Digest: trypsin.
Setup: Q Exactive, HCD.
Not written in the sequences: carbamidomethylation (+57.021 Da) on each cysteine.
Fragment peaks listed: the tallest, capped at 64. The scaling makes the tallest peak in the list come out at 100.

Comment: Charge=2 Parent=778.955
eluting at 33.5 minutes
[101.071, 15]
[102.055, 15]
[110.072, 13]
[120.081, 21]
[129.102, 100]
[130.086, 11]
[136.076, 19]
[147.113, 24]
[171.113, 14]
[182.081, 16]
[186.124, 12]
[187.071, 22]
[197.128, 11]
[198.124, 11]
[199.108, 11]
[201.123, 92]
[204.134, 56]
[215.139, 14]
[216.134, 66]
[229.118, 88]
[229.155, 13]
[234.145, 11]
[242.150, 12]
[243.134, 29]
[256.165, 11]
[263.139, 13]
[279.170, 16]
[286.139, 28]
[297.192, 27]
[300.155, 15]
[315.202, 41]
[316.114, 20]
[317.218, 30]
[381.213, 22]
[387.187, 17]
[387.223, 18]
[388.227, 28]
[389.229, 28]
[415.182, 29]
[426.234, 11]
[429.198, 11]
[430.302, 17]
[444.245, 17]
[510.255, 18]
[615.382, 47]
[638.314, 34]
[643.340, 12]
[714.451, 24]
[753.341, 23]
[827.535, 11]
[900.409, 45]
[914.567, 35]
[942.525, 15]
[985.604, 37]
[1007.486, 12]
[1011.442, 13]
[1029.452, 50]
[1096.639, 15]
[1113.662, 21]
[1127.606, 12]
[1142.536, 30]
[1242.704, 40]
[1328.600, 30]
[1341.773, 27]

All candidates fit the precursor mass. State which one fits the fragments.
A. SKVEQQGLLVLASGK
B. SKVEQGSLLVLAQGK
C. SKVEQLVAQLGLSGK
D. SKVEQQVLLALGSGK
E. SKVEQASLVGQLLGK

E, namely SKVEQASLVGQLLGK.

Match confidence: 0.99
Interpreted peaks:
- 101.071: Imm-Q
- 102.055: Imm-E
- 129.102: y1-H2O+
- 130.086: y1-NH3+
- 147.113: y1+
- 186.124: y2-H2O+
- 198.124: b2-H2O+
- 199.108: b2-NH3+
- 204.134: y2+
- 216.134: b2+
- 297.192: b3-H2O+
- 315.202: b3+
- 317.218: y3+
- 426.234: b4-H2O+
- 430.302: y4+
- 444.245: b4+
- 615.382: y6+
- 643.340: b6+
- 714.451: y7+
- 827.535: y8+
- 914.567: y9+
- 942.525: b9+
- 985.604: y10+
- 1096.639: y11-NH3+
- 1113.662: y11+
- 1127.606: b11+
- 1242.704: y12+
- 1341.773: y13+
Probably mixed in: VEGEIEFDGAEFSK, 2+, precursor 778.86. Ions: b2+ 229.118, y2+ 234.145, b3+ 286.139, y3+ 381.213, b4+ 415.182, y4+ 510.255, y6+ 638.314, y7+ 753.341, y8+ 900.409, y9+ 1029.452, y10+ 1142.536, y12+ 1328.600